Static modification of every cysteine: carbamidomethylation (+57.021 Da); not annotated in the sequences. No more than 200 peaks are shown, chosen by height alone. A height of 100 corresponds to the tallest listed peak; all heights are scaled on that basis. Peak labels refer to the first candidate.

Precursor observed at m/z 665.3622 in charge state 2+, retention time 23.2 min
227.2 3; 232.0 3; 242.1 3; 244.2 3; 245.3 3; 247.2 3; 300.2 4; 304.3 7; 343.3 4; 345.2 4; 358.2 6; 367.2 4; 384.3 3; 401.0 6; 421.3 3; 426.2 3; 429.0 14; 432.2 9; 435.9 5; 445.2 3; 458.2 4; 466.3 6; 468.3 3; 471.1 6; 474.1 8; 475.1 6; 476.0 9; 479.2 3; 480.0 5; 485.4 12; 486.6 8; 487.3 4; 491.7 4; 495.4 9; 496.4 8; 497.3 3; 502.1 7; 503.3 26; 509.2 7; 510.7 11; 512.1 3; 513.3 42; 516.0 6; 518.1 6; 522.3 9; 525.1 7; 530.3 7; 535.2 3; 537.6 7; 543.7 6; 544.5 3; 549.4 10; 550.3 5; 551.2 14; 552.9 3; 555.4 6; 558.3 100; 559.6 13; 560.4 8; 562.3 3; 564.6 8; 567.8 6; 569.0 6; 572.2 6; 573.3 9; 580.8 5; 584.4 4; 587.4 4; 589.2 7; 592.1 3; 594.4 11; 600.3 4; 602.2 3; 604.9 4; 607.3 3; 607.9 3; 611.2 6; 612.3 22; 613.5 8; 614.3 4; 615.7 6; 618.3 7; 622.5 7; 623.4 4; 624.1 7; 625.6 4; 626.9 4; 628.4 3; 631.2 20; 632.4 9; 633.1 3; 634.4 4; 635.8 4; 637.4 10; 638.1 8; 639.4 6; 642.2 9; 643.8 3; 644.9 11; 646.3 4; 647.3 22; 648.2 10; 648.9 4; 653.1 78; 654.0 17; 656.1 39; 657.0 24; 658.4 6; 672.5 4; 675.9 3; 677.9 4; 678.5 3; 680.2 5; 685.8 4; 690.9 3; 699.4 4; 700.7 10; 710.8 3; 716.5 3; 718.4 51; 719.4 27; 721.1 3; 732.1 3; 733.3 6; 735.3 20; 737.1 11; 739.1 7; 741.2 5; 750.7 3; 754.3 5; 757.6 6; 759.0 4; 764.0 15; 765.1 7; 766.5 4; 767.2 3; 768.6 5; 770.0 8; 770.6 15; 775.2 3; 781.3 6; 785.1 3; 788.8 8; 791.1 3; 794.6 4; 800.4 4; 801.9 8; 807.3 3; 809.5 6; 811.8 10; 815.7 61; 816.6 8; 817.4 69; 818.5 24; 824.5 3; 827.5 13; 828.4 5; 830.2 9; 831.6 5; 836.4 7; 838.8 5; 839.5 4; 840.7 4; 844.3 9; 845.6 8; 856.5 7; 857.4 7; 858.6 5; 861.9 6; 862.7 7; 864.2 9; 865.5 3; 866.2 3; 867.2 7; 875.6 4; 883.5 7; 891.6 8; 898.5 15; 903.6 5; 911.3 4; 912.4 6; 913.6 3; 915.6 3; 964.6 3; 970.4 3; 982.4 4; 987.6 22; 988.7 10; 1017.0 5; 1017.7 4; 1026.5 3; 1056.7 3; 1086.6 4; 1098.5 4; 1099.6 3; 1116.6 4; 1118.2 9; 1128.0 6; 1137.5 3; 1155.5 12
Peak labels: 558.3 (y10²⁺), 817.4 (y7), 718.4 (y6), 513.3 (b5), 656.1 (parent-H2O²⁺), 719.4 (y6+i), 503.3 (y4), 818.5 (y7+i), 612.3 (b6), 987.6 (y9), 631.2 (y5), 898.5 (b9), 827.5 (b8), 1155.5 (b11), 594.4 (b6-H2O), 988.7 (y9+i), 495.4 (b5-H2O), 632.4 (y5+i), 432.2 (y3), 613.5 (b6+i), 809.5 (b8-H2O), 828.4 (b8+i), 699.4 (b7), 343.3 (b3)
Possible sequences:
- TLQGIVSQAQER (99%)
Molecular formula: C55H96N18O20 | Calculated monoisotopic mass: 1328.7048 Da | Precursor mass error: +3.8 ppm | Cleavages seen: 8 of 11 | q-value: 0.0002 | Protein: Rab GTPase-binding effector protein 2 (Rabep2, Q5EBC7) | Residues: 332-343 | Protein's organism: Rattus norvegicus | Neutral mass: 1328.710 Da | Order not shown by the fragments: T1-L2, G4-I5, Q10-E11

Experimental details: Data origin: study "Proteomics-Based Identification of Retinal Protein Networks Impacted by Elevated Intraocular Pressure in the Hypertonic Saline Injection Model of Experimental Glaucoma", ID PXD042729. The sample is from Rattus norvegicus. Sample details: strain: Brown Norway; material: retina; health: ocular hypertension; treatment: hypertonic saline episcleral vein injection; time: 3 weeks after ocular hypertension. Enzyme: trypsin. Instrument used: LTQ Orbitrap Velos. MS2 resolution: low (0.5 m/z tolerance).